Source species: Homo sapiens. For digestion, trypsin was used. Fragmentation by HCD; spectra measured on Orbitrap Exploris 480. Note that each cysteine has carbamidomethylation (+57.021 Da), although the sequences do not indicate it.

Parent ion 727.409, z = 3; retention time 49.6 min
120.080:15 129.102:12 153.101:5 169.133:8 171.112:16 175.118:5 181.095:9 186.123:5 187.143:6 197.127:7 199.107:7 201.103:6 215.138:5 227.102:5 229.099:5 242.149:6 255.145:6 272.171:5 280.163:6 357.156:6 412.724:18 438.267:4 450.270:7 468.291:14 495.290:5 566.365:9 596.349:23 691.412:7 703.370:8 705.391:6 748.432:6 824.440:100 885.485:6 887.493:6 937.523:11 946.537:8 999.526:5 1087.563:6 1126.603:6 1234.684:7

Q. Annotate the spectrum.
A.
175.12 → y1 +R
272.17 → y2 +P
186.12 → y3 2+ +V
468.29 → y4 +P
596.35 → y6 +GA
824.44 → y8 +PM
412.72 → y8 2+
937.52 → y9 +L
1234.68 → y12 +PTV
171.11 → b2 +VA
242.15 → b3 +A
438.27 → b5 +PV
495.29 → b6 +G
691.41 → b8 +PV
748.43 → b9 +G
946.54 → b11 +PT
255.15 → y2-NH3
153.10 → b2-H2O
169.13 → internal PV-CO
181.10 → internal PT-H2O
197.13 → internal PV
199.11 → internal PT
201.10 → internal PM-CO
229.10 → internal PM
357.16 → internal PMGA
450.27 → internal PVGPV

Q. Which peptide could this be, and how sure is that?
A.
* VAAPVGPVGPTPTVLPMGAPVPR | high, 99%

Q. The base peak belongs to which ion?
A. For m/z 824.440, the assignment is y8: the last 8 residues (PMGAPVPR), charge 1+.

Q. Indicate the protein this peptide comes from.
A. Splicing factor 3B subunit 2 (SF3B2, Q13435), residues 223 to 245.

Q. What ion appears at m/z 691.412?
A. The ion b8 gives the peak at m/z 691.412; it corresponds to the first 8 residues (VAAPVGPV), charge 1+.